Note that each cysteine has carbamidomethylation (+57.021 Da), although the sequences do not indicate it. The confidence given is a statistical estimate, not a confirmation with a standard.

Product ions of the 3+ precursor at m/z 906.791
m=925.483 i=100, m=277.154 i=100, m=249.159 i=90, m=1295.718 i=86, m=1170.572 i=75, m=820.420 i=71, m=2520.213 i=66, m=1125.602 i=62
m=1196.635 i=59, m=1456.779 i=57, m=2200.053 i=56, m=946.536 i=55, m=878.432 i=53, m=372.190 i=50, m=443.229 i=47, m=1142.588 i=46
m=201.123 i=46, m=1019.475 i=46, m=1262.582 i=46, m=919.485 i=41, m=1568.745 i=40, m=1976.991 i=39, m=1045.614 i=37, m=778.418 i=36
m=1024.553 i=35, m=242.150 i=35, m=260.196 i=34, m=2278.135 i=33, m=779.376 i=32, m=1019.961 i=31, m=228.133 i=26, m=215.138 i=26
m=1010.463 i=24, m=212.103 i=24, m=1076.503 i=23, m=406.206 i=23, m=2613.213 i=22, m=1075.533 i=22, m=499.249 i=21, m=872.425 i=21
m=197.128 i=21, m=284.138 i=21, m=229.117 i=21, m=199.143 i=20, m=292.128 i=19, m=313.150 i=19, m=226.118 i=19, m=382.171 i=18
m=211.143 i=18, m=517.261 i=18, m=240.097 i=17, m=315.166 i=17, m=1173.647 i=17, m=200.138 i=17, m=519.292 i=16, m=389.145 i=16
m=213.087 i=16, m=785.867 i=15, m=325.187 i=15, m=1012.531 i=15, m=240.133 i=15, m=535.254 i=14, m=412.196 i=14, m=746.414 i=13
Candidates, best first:
* VVGGQEATPNTWPWQVSLQVLSSGR and a sodium ion in place of a proton (+21.982 Da), position not fixed by the fragments (low)
Annotated peaks:
| m/z | ion |
|---|---|
| 199.143 | b2 |
| 313.150 | internal TPN |
| 315.166 | internal QVS |
| 406.206 | y4 |
| 412.196 | internal PWQ |
| 519.292 | y5 |
| 746.414 | y7 |
| 946.536 | y9 |
| 1045.614 | y10 |
| 1076.503 | b11 |
| 1173.647 | y11 |
| 1262.582 | b12 |
| 1456.779 | y13 |
| 2200.053 | b20 |
| 2278.135 | y20 |
| 2520.213 | y23 |

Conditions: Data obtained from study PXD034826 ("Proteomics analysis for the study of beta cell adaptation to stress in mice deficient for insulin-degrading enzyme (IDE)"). organism=Mus musculus. Experimental condition: strain: NOD; material: pancreatic islets. The protein sample was treated with trypsin for digestion. Acquired on timsTOF. The software merged each recognised isotope cluster into one peak at charge 1.